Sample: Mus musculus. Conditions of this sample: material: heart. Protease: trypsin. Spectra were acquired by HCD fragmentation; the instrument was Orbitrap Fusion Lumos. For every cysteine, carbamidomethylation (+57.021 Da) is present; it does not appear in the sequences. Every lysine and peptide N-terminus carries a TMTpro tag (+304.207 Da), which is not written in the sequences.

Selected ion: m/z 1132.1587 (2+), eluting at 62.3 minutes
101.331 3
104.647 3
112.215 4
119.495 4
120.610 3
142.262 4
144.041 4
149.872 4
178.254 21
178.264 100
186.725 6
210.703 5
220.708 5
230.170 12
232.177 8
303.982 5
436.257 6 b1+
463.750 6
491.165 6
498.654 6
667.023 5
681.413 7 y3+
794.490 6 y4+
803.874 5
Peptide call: MEETKELITEK [90%]
PTMs: only the fixed ones
Molecular formula: C81[13C]21H174N16[15N]6O31S
Calculated mass: 2262.2963 Da
Backbone bonds with an ion: 3 of 10
Protein: Protein FAM210A (Fam210a, Q8BGY7)
Protein positions: 237-247
Precursor neutral mass: 2262.303 Da